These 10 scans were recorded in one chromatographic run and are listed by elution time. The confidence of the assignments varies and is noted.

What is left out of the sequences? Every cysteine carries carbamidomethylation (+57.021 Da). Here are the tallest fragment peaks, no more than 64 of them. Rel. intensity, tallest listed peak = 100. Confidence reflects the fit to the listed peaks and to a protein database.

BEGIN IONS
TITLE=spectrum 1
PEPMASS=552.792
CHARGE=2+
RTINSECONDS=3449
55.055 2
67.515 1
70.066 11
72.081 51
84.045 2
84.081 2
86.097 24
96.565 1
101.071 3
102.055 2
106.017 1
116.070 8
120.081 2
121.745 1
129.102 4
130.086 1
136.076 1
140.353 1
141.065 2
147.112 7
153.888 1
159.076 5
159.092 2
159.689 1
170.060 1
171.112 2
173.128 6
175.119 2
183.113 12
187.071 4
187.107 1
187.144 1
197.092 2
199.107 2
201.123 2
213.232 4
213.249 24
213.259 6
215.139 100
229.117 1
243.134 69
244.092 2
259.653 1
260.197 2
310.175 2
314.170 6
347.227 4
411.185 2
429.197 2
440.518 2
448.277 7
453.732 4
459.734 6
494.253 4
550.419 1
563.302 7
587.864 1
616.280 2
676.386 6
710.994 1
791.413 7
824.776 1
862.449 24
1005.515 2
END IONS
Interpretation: unidentified

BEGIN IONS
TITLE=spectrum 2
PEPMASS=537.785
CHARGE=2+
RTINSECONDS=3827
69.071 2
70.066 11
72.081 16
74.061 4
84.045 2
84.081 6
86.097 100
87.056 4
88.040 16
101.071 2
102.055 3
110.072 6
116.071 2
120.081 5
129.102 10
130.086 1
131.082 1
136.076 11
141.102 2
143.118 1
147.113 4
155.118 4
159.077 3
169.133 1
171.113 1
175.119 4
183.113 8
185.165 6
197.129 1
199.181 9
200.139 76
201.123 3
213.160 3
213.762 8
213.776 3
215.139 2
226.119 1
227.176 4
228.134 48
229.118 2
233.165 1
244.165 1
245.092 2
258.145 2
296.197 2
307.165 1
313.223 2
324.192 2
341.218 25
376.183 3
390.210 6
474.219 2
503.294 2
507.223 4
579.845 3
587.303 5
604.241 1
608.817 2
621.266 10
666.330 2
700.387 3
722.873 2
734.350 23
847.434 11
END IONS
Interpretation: no reliable match

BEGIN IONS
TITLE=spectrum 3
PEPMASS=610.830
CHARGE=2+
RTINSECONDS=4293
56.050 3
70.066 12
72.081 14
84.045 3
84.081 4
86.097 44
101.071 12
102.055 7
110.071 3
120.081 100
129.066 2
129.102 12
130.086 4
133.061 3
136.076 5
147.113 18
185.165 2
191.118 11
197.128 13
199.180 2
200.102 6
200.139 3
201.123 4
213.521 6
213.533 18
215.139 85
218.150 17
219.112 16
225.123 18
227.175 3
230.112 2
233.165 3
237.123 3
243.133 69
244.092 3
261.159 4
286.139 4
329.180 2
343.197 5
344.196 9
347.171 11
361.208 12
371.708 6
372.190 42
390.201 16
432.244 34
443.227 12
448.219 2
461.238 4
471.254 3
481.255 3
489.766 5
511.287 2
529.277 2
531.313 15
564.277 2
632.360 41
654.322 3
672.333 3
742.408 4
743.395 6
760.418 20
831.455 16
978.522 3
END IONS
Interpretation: not identified

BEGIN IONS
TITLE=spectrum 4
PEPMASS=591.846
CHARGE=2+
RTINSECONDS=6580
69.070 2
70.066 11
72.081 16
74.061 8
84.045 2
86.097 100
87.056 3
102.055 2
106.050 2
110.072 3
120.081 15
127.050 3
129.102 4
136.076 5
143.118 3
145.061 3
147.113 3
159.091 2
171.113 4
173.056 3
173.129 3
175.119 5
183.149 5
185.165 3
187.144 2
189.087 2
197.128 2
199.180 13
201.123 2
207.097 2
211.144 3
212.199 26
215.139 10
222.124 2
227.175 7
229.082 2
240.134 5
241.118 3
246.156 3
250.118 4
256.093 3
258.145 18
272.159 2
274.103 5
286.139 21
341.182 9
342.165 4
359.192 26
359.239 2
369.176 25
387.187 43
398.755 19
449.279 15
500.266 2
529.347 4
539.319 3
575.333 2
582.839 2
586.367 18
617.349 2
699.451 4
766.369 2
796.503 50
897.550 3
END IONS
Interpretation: no peptide assigned

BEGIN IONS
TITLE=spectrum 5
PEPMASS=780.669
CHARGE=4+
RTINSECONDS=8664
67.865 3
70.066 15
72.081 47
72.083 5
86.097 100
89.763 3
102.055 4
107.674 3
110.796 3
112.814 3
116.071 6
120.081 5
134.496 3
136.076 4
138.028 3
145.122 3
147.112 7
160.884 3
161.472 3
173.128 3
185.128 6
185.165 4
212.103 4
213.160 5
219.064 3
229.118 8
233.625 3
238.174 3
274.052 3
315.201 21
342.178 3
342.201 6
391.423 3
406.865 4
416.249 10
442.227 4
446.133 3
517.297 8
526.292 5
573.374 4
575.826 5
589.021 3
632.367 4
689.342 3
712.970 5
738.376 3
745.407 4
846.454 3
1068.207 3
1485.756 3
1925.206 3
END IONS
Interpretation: no confident match

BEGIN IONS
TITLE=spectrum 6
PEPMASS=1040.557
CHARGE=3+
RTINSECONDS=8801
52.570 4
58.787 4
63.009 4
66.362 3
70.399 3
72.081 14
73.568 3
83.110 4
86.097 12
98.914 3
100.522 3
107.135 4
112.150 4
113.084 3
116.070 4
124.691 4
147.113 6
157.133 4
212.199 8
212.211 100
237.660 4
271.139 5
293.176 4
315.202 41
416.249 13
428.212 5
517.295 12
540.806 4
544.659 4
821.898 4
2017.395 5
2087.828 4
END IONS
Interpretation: unknown

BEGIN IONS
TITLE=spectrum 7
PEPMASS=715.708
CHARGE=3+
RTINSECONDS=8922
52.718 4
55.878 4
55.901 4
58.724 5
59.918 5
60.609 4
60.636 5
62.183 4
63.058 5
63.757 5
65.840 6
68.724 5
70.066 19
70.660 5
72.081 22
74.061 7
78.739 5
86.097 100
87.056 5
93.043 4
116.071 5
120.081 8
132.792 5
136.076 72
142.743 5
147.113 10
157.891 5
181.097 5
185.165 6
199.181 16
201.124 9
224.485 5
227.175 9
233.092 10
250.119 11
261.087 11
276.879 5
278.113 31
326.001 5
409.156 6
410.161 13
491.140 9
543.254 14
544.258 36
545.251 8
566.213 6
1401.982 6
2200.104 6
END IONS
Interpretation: unknown

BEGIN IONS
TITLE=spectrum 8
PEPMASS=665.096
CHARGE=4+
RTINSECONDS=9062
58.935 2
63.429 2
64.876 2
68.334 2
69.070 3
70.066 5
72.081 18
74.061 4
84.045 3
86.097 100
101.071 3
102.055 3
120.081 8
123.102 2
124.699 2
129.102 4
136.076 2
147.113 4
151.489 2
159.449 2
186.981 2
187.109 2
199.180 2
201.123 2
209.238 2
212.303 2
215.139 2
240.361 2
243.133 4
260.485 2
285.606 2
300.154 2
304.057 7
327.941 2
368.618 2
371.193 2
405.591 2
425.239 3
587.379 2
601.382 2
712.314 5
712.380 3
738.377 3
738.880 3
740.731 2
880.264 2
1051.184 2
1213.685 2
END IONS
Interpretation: unassigned

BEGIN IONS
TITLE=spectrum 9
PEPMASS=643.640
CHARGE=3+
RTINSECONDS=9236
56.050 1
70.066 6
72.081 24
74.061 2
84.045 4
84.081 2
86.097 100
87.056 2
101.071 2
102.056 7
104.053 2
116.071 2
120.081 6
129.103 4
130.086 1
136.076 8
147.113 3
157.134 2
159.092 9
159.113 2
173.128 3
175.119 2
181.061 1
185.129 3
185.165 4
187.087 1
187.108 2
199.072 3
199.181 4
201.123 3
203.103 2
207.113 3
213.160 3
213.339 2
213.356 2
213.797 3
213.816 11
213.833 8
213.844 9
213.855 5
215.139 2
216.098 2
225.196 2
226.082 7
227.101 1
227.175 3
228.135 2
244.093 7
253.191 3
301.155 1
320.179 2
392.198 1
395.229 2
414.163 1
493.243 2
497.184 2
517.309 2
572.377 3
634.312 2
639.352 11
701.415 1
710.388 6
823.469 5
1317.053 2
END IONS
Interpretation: unknown

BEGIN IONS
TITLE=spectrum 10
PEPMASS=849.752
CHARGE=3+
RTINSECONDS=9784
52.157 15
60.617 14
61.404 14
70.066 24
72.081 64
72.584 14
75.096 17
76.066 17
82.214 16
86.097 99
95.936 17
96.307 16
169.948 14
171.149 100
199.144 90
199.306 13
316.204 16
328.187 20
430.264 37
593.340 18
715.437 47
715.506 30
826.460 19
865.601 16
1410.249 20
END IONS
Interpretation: no peptide assigned

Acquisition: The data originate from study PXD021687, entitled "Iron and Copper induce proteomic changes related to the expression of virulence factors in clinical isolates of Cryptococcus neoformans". Species: Cryptococcus neoformans VNI. Cells were broken by bead beating in lysis buffer and the cytoplasmic extract was cleaned on a concentrator gel. Proteins were reduced, alkylated and digested in-gel with trypsin. Label-free nanoLC-MS/MS was run on an EASY-nLC1000 with a Q Exactive HF. The sample: strain: clinical isolate 2807 (VNI); material: cytoplasmic protein extract of yeast cells; medium: minimal medium. Proteins were cut into peptides with trypsin. Instrument: Q Exactive HF.